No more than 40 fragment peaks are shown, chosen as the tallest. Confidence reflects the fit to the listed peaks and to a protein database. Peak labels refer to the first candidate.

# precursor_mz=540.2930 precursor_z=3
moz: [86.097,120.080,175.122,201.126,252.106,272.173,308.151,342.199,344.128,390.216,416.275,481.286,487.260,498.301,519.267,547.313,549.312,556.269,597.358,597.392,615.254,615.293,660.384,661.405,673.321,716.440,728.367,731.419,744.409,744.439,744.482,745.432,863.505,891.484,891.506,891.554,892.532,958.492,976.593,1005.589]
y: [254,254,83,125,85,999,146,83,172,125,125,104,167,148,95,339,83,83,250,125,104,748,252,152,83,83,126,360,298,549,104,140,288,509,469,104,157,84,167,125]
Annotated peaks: y1 175.122; y2 272.173; y5 615.293; y5++ 308.151; y6 728.367; b4 498.301; b6 744.439; b7 891.506; b2-NH3++ 120.080; b4-NH3 481.286; int. PMD 344.128; L/I immonium 86.097
Likeliest peptide: RVLEVFFIPMDPR, confident, 99%
Chemical formula: C76H119N19O18S
Share of listed intensity explained: 46%
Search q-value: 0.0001
Organism: Homo sapiens
Precursor neutral mass: 1617.857 Da

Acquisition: Organism: Homo sapiens. Conditions of this sample: strain: 201B7 induced pluripotent stem cell line (passage 32); material: cell lysate tryptic digest. Proteolysis: trypsin. For these measurements the instrument was TripleTOF 5600.